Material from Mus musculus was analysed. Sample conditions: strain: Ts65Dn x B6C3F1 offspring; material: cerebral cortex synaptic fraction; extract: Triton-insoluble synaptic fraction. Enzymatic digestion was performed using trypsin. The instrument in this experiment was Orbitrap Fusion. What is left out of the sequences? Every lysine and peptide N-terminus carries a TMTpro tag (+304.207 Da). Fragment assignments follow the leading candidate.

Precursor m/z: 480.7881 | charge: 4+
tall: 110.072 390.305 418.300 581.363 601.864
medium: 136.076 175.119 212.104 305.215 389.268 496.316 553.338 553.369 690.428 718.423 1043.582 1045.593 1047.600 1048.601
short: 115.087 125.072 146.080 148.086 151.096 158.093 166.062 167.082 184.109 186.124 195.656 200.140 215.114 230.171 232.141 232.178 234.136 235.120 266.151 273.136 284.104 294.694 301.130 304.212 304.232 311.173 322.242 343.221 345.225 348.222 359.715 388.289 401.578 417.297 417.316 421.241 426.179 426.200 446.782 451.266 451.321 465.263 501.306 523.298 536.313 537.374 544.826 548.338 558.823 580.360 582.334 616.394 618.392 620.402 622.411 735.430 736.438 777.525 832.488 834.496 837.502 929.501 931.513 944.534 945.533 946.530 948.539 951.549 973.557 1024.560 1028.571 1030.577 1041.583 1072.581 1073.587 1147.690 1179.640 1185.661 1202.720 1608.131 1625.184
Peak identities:
Imm-H: 110.072
Imm-Y: 136.076
y1-17: 158.093
y1: 175.119
internal PN-28: 184.109
internal PN: 212.104
y2-17: 215.114
y2: 232.141
internal HP: 235.120
internal YH-28: 273.136
internal YH: 301.130
cleaved tag: 305.215
internal PNV: 311.173
y3: 345.225
b3(2+): 359.715
y4(2+): 389.268
a1: 390.305
y8(3+): 401.578
b1: 418.300
internal PNVD: 426.200
y5(2+): 446.782
b5(2+): 465.263
y6(2+): 496.316
y7-17(2+): 544.826
internal DK: 548.338
y7(2+): 553.338
a2: 553.369
b2: 581.363
y8(2+): 601.864
a3: 690.428
b3: 718.423
y4: 777.525
y8: 1202.720
Interpretation: IYHPNVDKLGR (99%)
Elemental formula: C75[13C]14H144N20[15N]4O22
Calculated monoisotopic mass: 1919.1238 Da
Precursor mass error: -0.3 ppm
Matched intensity: 68%
Bond coverage: 10 of 10
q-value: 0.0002
From protein: Ubiquitin-conjugating enzyme E2 N (Ube2n, P61089)
Protein's organism: Mus musculus
Precursor neutral mass: 1919.123 Da
Order not shown by the fragments: none